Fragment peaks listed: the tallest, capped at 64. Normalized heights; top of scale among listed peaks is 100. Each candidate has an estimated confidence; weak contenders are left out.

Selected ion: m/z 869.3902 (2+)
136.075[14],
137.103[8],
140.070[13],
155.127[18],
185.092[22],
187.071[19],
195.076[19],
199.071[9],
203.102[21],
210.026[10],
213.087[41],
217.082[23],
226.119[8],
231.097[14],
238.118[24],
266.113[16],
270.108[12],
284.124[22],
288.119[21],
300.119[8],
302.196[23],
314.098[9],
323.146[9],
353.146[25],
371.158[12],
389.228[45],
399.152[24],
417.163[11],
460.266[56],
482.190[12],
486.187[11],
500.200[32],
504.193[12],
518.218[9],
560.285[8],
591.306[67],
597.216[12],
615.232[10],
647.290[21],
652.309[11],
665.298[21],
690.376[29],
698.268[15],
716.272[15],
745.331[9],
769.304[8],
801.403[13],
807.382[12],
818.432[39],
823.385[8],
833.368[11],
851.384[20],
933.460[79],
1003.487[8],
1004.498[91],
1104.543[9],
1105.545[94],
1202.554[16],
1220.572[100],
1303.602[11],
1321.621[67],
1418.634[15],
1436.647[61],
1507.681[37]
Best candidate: ETADTDTADQVMASFK[Label:13C(6)15N(2)]
ID confidence: 99%
PTMs: a heavy SILAC label on K16 | Elemental formula: C65[13C]6H112N16[15N]2O30S | Cleavages seen: 14 of 15 | Source protein: Alpha-actinin-1 (ACTN1, P12814) | Organism: Homo sapiens | Precursor neutral mass: 1736.766 Da
What each peak is: 155.127 -> y1+ +K[Label:13C(6)15N(2)]; 302.196 -> y2+ +F; 389.228 -> y3+ +S; 460.266 -> y4+ +A; 591.306 -> y5+ +M; 690.376 -> y6+ +V; 818.432 -> y7+ +Q; 933.460 -> y8+ +D; 1004.498 -> y9+ +A; 1105.545 -> y10+ +T; 1220.572 -> y11+ +D; 1321.621 -> y12+ +T; 1436.647 -> y13+ +D; 1507.681 -> y14+ +A; 231.097 -> b2+ +ET; 417.163 -> b4+ +AD; 801.403 -> y7-NH3+; 1202.554 -> y11-H2O+; 1303.602 -> y12-H2O+; 652.309 -> y12-H2O++; 1418.634 -> y13-H2O+; 213.087 -> b2-H2O+; 284.124 -> b3-H2O+; 399.152 -> b4-H2O+; 500.200 -> b5-H2O+; 615.232 -> b6-H2O+; 716.272 -> b7-H2O+; 203.102 -> a2+; 187.071 -> internal AD; 199.071 -> internal DT-H2O; 217.082 -> internal DT; 270.108 -> internal TAD-H2O; 288.119 -> internal TAD

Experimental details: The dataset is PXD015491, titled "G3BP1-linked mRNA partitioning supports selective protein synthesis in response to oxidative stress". The sample originates from Homo sapiens. The study asks how the stress granule nucleator G3BP1 partitions mRNAs and proteins under arsenite-induced oxidative stress in prostate cancer PC-3 cells. For proteomics, APEX proximity labelling compared heavy SILAC cells expressing APEX-G3BP1 with light SILAC cells expressing empty APEX vector, with or without arsenite. Biotinylated proteins were pulled down with streptavidin and the light and heavy samples were mixed per run. The sample: strain: PC-3; material: cells; extract: streptavidin pull-down of APEX-biotinylated proteins; silac mix: light empty-vector APEX control and heavy APEX-G3BP1. Enzyme used for proteolysis: trypsin. Measured on Orbitrap Fusion Lumos (HCD).